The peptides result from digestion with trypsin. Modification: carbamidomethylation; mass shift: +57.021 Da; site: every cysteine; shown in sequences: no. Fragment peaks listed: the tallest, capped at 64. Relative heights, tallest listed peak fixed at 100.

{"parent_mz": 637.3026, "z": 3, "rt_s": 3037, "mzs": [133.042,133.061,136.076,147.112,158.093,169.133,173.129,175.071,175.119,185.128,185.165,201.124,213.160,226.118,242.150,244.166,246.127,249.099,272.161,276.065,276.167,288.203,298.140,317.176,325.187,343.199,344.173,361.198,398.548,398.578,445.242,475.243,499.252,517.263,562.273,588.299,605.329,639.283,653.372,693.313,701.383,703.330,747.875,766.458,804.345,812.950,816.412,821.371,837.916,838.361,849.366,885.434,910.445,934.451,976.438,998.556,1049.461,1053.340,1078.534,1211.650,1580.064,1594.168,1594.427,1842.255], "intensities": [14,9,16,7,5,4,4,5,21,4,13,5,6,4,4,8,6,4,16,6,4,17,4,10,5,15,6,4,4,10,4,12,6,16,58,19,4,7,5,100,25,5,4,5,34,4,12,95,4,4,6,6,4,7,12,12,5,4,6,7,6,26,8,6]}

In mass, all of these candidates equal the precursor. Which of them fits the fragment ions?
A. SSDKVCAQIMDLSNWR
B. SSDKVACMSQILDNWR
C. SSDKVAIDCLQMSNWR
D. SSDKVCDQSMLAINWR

Answer: C, SSDKVAIDCLQMSNWR. Count of matched b and y ions: 6 for A, 6 for B, 13 for C and 5 for D.

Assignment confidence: very strong, 99%
Fragment matches: 175.119 y1, 361.198 y2, 475.243 y3, 562.273 y4, 693.313 y5, 821.371 y6, 934.451 y7, 175.071 b2, 517.263 b5, 588.299 b6, 701.383 b7, 816.412 b8, 976.438 b9, 158.093 y1-NH3, 344.173 y2-NH3, 804.345 y6-NH3, 499.252 b5-H2O, 185.128 int AI, 242.150 int LQ, 276.065 int DC, 343.199 int DKV, 133.042 immonium C(cam)